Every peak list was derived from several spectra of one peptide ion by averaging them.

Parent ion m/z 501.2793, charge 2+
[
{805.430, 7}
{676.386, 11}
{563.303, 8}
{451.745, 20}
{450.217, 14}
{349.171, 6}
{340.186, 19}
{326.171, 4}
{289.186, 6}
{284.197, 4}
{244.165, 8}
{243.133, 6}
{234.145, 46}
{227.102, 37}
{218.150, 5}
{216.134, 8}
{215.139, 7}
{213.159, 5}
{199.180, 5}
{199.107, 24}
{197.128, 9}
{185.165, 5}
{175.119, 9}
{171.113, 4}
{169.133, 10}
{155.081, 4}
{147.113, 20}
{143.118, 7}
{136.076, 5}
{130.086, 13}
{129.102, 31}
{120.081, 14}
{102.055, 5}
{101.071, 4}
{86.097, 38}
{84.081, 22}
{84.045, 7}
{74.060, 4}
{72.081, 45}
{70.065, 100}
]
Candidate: VPELITDSK, 0.99
Modified residues: none; Theoretical neutral mass: 1000.5441 Da; Bonds covered: 8 of 8; Residues the ladder does not order: none
Interpreted peaks:
[
{805.430, 7} y7
{676.386, 11} y6
{563.303, 8} y5
{451.745, 20} y8 2+
{450.217, 14} y4
{349.171, 6} y3
{340.186, 19} int(PEL)
{326.171, 4} b3
{289.186, 6} none
{284.197, 4} none
{244.165, 8} none
{243.133, 6} int(EL)
{234.145, 46} y2
{227.102, 37} int(PE)
{218.150, 5} none
{216.134, 8} y2-H2O
{215.139, 7} int(IT)
{213.159, 5} none
{199.180, 5} none
{199.107, 24} int(PE-CO)
{197.128, 9} b2
{185.165, 5} none
{175.119, 9} none
{171.113, 4} none
{169.133, 10} a2
{155.081, 4} none
{147.113, 20} y1
{143.118, 7} none
{136.076, 5} none
{130.086, 13} y1-NH3
{129.102, 31} y1-H2O
{120.081, 14} none
{102.055, 5} imm(E)
{101.071, 4} none
{86.097, 38} imm(L/I)
{84.081, 22} imm(K-NH3)
{84.045, 7} imm(E-H2O)
{74.060, 4} imm(T)
{72.081, 45} imm(V)
{70.065, 100} imm(P)
]

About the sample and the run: The sample was taken from Escherichia coli. The fragmentation method was HCD.